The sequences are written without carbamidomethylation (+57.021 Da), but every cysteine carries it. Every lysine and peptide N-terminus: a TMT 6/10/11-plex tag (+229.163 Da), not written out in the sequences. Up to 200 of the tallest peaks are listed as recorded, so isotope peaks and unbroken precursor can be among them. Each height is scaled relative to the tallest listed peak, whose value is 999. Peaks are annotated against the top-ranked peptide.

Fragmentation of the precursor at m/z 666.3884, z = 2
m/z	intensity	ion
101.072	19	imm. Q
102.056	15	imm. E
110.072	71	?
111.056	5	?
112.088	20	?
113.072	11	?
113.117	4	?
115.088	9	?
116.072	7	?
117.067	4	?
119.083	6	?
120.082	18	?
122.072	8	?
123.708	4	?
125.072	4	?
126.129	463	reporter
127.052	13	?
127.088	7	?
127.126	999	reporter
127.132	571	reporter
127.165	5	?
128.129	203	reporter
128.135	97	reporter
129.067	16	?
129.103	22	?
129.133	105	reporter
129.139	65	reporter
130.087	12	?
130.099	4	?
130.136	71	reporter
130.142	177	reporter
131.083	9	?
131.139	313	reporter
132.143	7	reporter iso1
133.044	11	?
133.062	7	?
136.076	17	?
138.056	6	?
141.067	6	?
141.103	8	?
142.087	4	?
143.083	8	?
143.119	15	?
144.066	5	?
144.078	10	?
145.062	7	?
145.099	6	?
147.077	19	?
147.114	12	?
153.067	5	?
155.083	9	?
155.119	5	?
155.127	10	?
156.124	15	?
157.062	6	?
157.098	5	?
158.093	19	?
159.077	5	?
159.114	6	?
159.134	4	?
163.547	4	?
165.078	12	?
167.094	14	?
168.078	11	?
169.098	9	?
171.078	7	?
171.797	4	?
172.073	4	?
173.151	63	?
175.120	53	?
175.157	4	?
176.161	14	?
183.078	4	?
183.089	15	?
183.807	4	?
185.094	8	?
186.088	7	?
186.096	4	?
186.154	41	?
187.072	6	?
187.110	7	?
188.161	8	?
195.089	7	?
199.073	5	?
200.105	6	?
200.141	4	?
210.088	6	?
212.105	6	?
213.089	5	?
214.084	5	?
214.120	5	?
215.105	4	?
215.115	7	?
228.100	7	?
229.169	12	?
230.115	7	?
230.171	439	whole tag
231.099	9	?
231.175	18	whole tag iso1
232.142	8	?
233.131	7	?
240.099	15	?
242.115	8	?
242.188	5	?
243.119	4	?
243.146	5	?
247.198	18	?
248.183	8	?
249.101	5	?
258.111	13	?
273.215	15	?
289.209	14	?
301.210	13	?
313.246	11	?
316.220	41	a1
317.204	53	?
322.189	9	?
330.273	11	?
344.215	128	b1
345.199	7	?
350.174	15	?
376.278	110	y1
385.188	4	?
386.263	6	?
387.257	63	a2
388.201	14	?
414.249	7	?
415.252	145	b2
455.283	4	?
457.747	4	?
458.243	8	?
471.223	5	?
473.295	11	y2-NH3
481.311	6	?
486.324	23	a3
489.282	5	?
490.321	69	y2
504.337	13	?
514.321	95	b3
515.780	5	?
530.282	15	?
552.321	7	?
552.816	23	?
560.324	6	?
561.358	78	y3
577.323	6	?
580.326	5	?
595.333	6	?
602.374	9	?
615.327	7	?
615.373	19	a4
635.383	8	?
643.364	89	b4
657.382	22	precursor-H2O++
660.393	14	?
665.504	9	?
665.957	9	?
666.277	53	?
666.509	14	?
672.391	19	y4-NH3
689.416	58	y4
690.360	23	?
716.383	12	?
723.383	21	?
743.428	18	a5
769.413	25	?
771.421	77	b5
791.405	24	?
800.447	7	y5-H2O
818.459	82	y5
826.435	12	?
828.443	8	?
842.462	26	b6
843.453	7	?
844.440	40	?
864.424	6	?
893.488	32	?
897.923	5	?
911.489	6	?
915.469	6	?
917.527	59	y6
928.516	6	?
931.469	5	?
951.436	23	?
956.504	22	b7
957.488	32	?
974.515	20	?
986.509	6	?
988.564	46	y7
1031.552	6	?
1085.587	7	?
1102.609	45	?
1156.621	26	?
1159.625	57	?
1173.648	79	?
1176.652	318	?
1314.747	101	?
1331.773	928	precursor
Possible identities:
1. NAVEQANK (confidence 99%)
Modified residues: only the fixed ones
Formula: C51[13C]8H100N14[15N]2O18
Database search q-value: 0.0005
Source protein: Nucleotide-binding protein H16_A3060 (H16_A3060, Q0K786)
Measured neutral mass: 1330.762 Da
Order taken from the database: none

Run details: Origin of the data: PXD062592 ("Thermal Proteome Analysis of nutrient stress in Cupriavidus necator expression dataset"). This one is from Cupriavidus necator H16. Recorded for this sample: strain: H16; material: cells. enzyme=trypsin. Tandem mass spectra were obtained on Q Exactive. Processing: isotope clusters collapsed and converted to charge 1; other peaks left as measured.